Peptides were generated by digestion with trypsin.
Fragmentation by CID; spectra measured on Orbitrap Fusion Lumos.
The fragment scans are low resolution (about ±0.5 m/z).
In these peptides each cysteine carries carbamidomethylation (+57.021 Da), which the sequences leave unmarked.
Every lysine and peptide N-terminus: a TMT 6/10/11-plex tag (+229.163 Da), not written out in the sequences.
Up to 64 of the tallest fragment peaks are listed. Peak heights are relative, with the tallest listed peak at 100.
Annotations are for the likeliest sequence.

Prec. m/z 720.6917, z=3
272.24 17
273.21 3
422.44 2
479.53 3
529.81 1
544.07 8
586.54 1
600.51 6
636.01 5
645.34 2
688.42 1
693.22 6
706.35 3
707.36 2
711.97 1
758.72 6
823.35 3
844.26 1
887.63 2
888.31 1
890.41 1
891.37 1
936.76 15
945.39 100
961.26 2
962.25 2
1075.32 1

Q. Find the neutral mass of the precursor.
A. First m/z − 1.00728, then × 3: 2159.053 Da.

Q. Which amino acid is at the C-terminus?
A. R, that is, arginine.

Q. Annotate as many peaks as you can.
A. 272.24: y2, 645.34: y5, 890.41: y7, 706.35: b4, 422.44: b5++, 544.07: b7++, 600.51: b8++, 636.01: b9++, 693.22: b10++, 758.72: b11++, 823.35: b12++, 887.63: b13++, 945.39: b14++, 936.76: b14-NH3++

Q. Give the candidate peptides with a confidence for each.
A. ITYVHNELANMEEDPR (confidence 0.99)

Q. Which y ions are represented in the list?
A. y2, y5 and y7.

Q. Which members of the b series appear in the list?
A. b4, b5, b7, b8, b9, b10, b11, b12, b13 and b14.